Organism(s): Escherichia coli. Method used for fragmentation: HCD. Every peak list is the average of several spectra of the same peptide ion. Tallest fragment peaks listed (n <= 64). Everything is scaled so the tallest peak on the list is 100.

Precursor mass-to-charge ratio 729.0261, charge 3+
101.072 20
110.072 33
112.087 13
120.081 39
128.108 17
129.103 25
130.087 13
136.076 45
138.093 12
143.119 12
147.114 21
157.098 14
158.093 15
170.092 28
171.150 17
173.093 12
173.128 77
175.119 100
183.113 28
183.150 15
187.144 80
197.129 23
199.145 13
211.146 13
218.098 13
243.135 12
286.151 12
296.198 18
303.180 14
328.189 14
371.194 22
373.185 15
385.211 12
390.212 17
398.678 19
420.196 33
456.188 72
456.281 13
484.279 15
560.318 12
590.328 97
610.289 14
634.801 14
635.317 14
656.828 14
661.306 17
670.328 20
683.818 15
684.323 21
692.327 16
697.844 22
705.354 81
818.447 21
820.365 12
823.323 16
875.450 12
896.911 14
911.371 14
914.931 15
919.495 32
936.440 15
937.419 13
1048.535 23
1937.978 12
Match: VTITLDDDLLETLDSLSQR + a potassium ion in place of a proton (+37.956 Da) (site open)
Confidence: almost certain, 99%
From protein: Nickel-responsive regulator (nikR, P0A6Z6)
Annotation:
y1	175.119
y2	303.180
y3	390.212
y5	590.328
y6	705.354
y7	818.447
y8	919.495
y9	1048.535
y16^2+	936.440
b8	911.371
y1-17	158.093
y2-17	286.151
y3-17	373.185
y14-18^2+	820.365
b2-18	183.113
b3-18	296.198
a2	173.128
imm. Q	101.072
imm. R-17	112.087